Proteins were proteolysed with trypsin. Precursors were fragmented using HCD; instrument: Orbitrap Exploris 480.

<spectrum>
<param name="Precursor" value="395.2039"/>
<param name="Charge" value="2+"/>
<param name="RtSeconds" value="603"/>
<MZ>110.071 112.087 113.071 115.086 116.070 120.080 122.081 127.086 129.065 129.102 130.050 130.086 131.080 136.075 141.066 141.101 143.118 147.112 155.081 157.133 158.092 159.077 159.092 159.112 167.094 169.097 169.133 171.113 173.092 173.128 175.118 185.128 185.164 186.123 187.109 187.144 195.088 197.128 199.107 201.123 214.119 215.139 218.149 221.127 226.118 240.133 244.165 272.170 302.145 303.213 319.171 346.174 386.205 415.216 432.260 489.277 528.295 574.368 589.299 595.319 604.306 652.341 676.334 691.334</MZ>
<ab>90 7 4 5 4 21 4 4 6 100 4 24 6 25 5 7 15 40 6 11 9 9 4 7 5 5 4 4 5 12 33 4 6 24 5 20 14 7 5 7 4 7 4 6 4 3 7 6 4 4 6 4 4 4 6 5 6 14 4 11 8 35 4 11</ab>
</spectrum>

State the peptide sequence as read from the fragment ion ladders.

The 2+ precursor ion, m/z 395.2039, has neutral mass 788.393 Da.

y ladder, read from the C-terminal end, beginning with water plus a proton (19.018):
y1 175.118: +156.100 = R
y3 319.171: +144.053 = possibly G + S
y4 432.260: +113.089 = L/I
y5 595.319: +163.059 = Y
y6 652.341: +57.022 = G
From the last y ion up to MH+: 137.06 = H

Sequence with mass gaps: HGYL[gap 144.053]R. Mass does not tell L from I, so L stands for either.

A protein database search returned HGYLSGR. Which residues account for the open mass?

The gap of 144.053 is SG, calculated 144.053.
The peptide's calculated mass is 788.393 Da.

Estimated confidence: confident, 98%
Ion assignments:
110.071: H immonium
112.087: R-NH3 immonium
136.075: Y immonium
158.092: y1-NH3
167.094: a2
175.118: y1
195.088: b2
302.145: y3-NH3
319.171: y3
386.205: prec-H2O²⁺
432.260: y4
595.319: y5
652.341: y6